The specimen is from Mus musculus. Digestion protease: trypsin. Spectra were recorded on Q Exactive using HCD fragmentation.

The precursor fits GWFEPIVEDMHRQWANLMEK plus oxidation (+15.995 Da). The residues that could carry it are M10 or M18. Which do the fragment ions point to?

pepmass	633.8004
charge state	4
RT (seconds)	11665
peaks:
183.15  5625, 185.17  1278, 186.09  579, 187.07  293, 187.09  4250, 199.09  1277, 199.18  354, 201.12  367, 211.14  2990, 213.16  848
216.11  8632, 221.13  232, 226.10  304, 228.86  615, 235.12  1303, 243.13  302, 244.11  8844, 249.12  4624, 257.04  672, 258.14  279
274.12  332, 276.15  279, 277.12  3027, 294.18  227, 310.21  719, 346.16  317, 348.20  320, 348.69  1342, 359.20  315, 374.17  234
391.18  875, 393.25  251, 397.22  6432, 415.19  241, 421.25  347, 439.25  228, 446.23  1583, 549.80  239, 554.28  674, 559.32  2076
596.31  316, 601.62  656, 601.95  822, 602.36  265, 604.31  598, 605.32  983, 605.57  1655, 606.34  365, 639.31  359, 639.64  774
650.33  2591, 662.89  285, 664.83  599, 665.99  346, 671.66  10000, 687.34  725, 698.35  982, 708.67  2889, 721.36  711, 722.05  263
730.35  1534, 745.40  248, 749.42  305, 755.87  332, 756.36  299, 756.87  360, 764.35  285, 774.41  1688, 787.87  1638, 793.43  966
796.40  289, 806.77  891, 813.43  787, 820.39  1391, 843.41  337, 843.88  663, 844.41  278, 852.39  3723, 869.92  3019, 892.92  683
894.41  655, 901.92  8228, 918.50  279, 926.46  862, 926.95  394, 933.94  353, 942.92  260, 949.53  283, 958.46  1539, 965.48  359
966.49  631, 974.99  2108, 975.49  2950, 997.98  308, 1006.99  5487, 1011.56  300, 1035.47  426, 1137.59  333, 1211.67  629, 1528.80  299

M18 carries the modification: GWFEPIVEDMHRQWANLM[Oxidation]EK. Ion(s) y9++ at 596.31 and y10++ at 664.83: match for M18, no match for M10.

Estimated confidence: 99%
Fragment annotation: 276.15 y2+; 721.36 y6+; 596.31 y9++; 664.83 y10++; 787.87 y12++; 852.39 y13++; 901.92 y14++; 601.62 y14+++; 639.31 y15+++; 1006.99 y16++; 671.66 y16+++; 244.11 b2+; 391.18 b3+; 730.35 b6+; 958.46 b8+; 258.14 y2-H2O+; 755.87 y12-CH4SO++; 820.39 y13-CH4SO++; 869.92 y14-CH4SO++; 892.92 y14-H2O++; 974.99 y16-CH4SO++; 997.98 y16-H2O++; 226.10 b2-H2O+; 216.11 a2+; 185.17 int(IV-CO); 213.16 int(IV); 249.12 int(FE-CO); 277.12 int(FE); 310.21 int(PIV); 374.17 int(FEP); 554.28 int(PIVED); 601.95 y14+++ iso1; 639.64 y15+++ iso1; 975.49 y16-CH4SO++ iso1
Probably co-isolated: IPSAELRPLFSILEGDPHISSPR, 4+, precursor 633.60. Ions: 211.14 b2+; 446.23 y4+; 559.32 y5+; 793.43 y7+; 965.48 y9+; 1211.67 b11+